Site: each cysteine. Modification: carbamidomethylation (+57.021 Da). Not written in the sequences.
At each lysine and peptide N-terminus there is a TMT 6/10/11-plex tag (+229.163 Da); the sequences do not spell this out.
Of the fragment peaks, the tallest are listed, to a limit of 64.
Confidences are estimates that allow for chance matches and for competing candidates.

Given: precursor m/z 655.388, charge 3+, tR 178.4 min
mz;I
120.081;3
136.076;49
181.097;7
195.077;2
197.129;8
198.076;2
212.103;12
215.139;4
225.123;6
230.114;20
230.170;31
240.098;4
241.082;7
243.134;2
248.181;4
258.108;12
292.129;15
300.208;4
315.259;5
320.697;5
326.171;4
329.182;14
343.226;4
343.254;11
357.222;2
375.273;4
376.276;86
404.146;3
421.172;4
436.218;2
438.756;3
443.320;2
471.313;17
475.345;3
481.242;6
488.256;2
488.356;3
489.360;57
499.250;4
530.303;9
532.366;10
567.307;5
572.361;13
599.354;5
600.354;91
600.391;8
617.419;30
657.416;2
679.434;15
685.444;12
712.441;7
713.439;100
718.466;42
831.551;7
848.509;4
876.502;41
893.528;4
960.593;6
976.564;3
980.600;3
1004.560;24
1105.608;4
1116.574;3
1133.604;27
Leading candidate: LQEIYQELTQLK, 99%
Modifications: only the fixed ones
Molecular formula: C84[13C]8H152N18[15N]2O26
Calculated mass: 1963.1396 Da
Bonds covered: 11 of 11
Precursor neutral mass: 1963.142 Da
Ion assignments: immonium Y at 136.076; internal LT-H2O at 197.129; internal TQ-H2O at 212.103; internal LT at 215.139; internal EI-H2O at 225.123; internal TQ at 230.114; cleaved tag at 230.170; internal QE-H2O at 240.098; internal EI at 243.134; internal QE at 258.108; internal YQ at 292.129; a1 at 315.259; b1 at 343.254; y1 at 376.276; internal YQE at 421.172; a2 at 443.320; b2 at 471.313; y2 at 489.360; a3 at 572.361; b3 at 600.354; y3-NH3 at 600.391; y3 at 617.419; a4 at 685.444; b4 at 713.439; y4 at 718.466; y5 at 831.551; a5 at 848.509; b5 at 876.502; y6 at 960.593; a6 at 976.564; b6 at 1004.560; a7 at 1105.608; b7-NH3 at 1116.574; b7 at 1133.604

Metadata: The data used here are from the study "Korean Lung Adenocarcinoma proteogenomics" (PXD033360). The sample originates from Homo sapiens. Conditions of this sample: material: lung tissue; clinical group: never-smoker lung adenocarcinoma without EGFR or ALK alteration; extract: tryptic peptides, high-pH reversed-phase fraction, global proteome; fraction: 17. The sample was digested using trypsin. Instrument: Q Exactive; fragmentation: HCD.